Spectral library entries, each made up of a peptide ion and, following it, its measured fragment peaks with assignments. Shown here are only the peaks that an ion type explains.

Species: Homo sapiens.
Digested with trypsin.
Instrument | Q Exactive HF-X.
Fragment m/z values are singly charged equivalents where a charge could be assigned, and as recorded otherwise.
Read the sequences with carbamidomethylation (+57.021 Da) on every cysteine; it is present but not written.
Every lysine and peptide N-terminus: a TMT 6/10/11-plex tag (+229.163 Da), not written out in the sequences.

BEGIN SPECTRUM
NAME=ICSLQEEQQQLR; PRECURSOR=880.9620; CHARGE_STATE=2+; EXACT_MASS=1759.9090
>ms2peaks
101.071	6 [imm. Q]
112.087	4 [imm. R-NH3]
158.092	9 [y1-NH3]
175.119	28 [y1]
230.170	100 [cleaved tag]
288.204	7 [y2]
315.259	28 [a1]
343.254	30 [b1]
503.285	15 [b2]
590.319	14 [b3]
672.378	22 [y5]
703.400	18 [b4]
801.420	5 [y6]
831.460	11 [b5]
932.506	4 [a6]
960.501	12 [b6]
1058.522	11 [y8]
1089.541	14 [b7]
1171.604	10 [y9]
1258.639	17 [y10]
END SPECTRUM
Confidence: confident, 99%

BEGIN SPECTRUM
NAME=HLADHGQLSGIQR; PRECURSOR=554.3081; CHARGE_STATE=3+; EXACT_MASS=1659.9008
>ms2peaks
101.071	5 [imm. Q]
110.071	96 [imm. H]
158.092	5 [y1-NH3]
175.119	32 [y1]
186.087	7 [internal GQ]
195.088	7 [internal HG]
225.098	11 [internal DH-CO]
230.170	48 [cleaved tag]
253.093	5 [internal DH]
286.151	11 [y2-NH3]
303.177	5 [y2]
339.234	5 [a1]
367.229	32 [b1]
473.281	11 [y4]
480.313	17 [b2]
551.350	22 [b3]
560.315	44 [y5]
666.377	100 [b4]
673.399	35 [y6]
775.440	39 [a5]
784.430	8 [y7-NH3]
785.425	12 [b5-H2O]
801.457	16 [y7]
803.435	30 [b5]
841.451	13 [y8-NH3]
858.479	55 [y8]
860.457	33 [b6]
960.520	18 [a7]
988.516	31 [b7]
995.537	16 [y9]
END SPECTRUM
Confidence: confident, 99%

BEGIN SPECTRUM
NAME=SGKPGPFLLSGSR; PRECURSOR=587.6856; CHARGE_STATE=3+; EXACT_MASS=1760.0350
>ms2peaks
112.087	3 [imm. R-NH3]
158.092	4 [y1-NH3]
175.119	13 [y1]
230.170	21 [cleaved tag]
245.126	2 [y2-NH3]
302.146	2 [y3-NH3]
317.202	3 [b1]
389.177	2 [y4-NH3]
406.204	4 [y4]
519.288	4 [y5]
703.486	10 [a3]
731.481	11 [b3]
857.560	2 [a5]
876.493	4 [y8]
885.556	10 [b5]
933.516	3 [y9]
1030.568	19 [y10]
1101.682	11 [a7]
1129.678	21 [b7]
1214.767	7 [a8]
1242.762	16 [b8]
1355.846	6 [b9]
1442.876	2 [b10]
1444.849	3 [y12]
1761.042	100 [parent]
END SPECTRUM
Confidence: confident, 99%